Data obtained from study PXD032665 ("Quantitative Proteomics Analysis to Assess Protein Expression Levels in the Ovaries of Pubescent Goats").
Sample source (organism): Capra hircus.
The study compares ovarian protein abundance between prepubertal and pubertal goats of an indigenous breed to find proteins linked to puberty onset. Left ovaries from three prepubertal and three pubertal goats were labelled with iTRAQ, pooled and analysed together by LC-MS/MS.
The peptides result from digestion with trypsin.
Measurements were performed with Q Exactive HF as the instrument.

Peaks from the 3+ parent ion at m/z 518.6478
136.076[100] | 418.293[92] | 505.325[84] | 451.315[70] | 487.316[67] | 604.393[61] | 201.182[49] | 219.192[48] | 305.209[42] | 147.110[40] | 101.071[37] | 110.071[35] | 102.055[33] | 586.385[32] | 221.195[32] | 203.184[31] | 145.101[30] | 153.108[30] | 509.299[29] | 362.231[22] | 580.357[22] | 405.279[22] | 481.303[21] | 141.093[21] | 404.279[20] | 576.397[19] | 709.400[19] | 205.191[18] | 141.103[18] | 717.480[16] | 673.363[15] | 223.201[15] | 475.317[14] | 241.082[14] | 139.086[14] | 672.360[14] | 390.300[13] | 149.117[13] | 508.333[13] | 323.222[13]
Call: (itraq8)-LSVLQEEK(itraq8)
Match confidence: 0.80
Close rivals: (itraq8)-ISVLQEEK(itraq8), probability 0.20
Fragment annotation under the best match:
y1 +K(itraq8) 451.32
y2 +E 580.36
y3 +E 709.40
b1 +(itraq8)-L 418.29
b2 +S 505.33
b3 +V 604.39
b4 +L 717.48
b2-18 487.32
b3-18 586.39
a1 390.30
a3 576.40
immonium Q 101.07
immonium E 102.06
cleaved tag 305.21